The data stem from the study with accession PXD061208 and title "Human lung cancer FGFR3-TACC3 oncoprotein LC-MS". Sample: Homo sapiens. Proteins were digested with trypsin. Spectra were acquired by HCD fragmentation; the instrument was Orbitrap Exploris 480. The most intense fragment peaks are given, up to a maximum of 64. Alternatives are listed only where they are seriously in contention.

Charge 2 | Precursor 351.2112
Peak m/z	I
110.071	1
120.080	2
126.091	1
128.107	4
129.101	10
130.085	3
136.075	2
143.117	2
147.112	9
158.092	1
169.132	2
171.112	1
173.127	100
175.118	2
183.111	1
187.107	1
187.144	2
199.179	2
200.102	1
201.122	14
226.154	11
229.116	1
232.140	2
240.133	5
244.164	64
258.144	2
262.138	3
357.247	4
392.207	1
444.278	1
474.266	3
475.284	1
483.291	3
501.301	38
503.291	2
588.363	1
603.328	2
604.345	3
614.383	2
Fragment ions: 147.112 = y1 +K | 244.164 = y2 +P | 357.247 = y3 +L | 444.278 = y4 +S | 501.301 = y5 +G | 614.383 = y6 +L | 201.122 = b2 +SL | 258.144 = b3 +G | 129.101 = y1-H2O | 130.085 = y1-NH3 | 226.154 = y2-H2O | 483.291 = y5-H2O | 183.111 = b2-H2O | 240.133 = b3-H2O | 173.127 = a2 | 143.117 = LG-CO internal | 171.112 = LG internal
Peptide call: SLGSLPK
Match probability: 99%
Mass error: -5.8 ppm
Backbone bonds with an ion: 6 of 6
Protein: Elongin-A (ELOA, Q14241)
Position in protein: 384-390
Species: Homo sapiens
Observed mass: 700.408 Da